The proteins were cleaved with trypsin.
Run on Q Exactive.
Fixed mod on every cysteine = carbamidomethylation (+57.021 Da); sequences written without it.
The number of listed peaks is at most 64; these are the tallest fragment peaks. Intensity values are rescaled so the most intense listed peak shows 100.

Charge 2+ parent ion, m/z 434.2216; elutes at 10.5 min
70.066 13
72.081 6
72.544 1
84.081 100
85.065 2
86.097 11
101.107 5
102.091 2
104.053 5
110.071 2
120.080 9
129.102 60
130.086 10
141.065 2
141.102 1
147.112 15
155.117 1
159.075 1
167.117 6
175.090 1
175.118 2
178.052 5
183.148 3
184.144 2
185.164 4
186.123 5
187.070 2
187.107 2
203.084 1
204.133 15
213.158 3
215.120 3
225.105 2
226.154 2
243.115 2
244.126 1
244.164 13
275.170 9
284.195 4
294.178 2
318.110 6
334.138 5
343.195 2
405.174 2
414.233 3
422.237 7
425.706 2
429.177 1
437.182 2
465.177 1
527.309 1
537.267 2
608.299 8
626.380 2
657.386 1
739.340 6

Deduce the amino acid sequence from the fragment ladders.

The precursor has m/z 434.2216 and charge 2+, which gives a neutral mass of 866.429 Da.

y ladder, starting at 19.018 for water plus a proton, read from the C-terminus:
y1 147.112: +128.094 = K
y2 204.133: +57.021 = G
y3 275.170: +71.037 = A
y4 422.237: +147.067 = F
y5 537.267: +115.030 = D
y6 608.299: +71.032 = A
y7 739.340: +131.041 = M
The last y ion falls 128.10 short of MH+, which corresponds to K

The matched peptide reads KMADFAGK and has a calculated mass of 866.432 Da.

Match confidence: 0.99
Ion assignments: immonium K-NH3 (84.081), a1 (101.107), immonium M (104.053), immonium F (120.080), y1-H2O (129.102), y1-NH3 (130.086), y1 (147.112), y2-H2O (186.123), y2-NH3 (187.107), y2 (204.133), b2-NH3 (243.115), y3 (275.170), internal MAD (318.110), internal ADF (334.138), internal ADFA (405.174), y4 (422.237), p-NH3^2 (425.706), b4-NH3 (429.177), internal MADF (465.177), y5 (537.267), y6 (608.299), y7 (739.340)